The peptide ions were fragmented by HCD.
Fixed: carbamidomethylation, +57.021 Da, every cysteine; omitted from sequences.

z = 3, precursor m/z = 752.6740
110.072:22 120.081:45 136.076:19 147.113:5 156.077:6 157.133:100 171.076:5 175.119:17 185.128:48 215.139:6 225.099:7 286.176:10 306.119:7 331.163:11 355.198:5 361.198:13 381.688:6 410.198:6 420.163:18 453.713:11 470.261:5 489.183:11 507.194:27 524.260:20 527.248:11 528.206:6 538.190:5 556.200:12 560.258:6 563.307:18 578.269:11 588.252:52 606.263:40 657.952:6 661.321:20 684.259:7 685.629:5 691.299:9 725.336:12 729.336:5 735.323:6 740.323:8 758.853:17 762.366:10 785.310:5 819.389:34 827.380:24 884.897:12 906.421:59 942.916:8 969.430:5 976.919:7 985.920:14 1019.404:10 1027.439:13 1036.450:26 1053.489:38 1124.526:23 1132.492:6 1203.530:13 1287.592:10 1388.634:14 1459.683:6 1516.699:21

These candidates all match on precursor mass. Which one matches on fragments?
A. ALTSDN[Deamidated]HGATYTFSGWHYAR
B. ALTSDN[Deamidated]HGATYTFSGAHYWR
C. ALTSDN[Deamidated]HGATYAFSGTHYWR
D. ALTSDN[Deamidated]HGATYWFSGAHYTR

Answer: C

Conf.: 99%
Identified fragments: 110.072 imm. H; 120.081 imm. F; 136.076 imm. Y; 157.133 a2; 175.119 y1; 185.128 b2; 215.139 internal LT; 286.176 b3; 331.163 y4(2+); 355.198 b4-H2O; 361.198 y2; 381.688 y5(2+); 410.198 y6(2+); 453.713 y7(2+); 524.260 y3; 527.248 y8(2+); 588.252 internal THYW; 661.321 y4; 691.299 y18(3+); 740.323 b7; 758.853 y13(2+); 762.366 y5; 819.389 y6; 827.380 y14(2+); 884.897 y15(2+); 906.421 y7; 969.430 b10; 976.919 y17-H2O(2+); 985.920 y17(2+); 1027.439 y18-H2O(2+); 1036.450 y18(2+); 1053.489 y8; 1124.526 y9; 1132.492 b11; 1203.530 b12; 1287.592 y10; 1388.634 y11; 1459.683 y12; 1516.699 y13